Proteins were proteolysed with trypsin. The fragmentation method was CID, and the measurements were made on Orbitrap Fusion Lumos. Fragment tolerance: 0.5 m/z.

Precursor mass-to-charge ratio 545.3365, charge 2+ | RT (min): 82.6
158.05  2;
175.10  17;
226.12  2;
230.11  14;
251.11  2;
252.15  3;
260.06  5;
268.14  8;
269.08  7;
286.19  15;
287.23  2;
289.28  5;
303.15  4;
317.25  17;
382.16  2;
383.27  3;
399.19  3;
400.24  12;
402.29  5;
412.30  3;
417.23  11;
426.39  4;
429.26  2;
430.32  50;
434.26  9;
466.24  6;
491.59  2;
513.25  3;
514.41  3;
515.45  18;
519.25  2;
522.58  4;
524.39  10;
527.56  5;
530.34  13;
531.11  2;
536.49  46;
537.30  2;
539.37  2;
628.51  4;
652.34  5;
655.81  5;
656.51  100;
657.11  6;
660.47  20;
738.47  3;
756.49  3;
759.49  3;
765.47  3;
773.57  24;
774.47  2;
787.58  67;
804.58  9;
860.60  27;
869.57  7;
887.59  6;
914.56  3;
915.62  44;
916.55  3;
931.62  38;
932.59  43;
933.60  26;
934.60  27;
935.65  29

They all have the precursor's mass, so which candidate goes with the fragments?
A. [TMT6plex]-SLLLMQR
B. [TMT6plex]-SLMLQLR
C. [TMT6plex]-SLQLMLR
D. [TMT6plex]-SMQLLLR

A. Matched b and y fragment ions: 10 for A, 6 for B, 6 for C and 5 for D.

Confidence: probable
Peaks accounted for: 158.05 (y1-NH3) | 175.10 (y1) | 286.19 (y2-NH3) | 289.28 (a1) | 303.15 (y2) | 317.25 (b1) | 402.29 (a2) | 412.30 (b2-H2O) | 417.23 (y3-NH3) | 430.32 (b2) | 434.26 (y3) | 515.45 (a3) | 530.34 (y4-NH3) | 536.49 (parent-H2O++) | 628.51 (a4) | 656.51 (b4) | 660.47 (y5) | 756.49 (y6-NH3) | 773.57 (y6) | 774.47 (y6 iso1) | 787.58 (b5) | 887.59 (a6) | 915.62 (b6) | 916.55 (b6 iso1)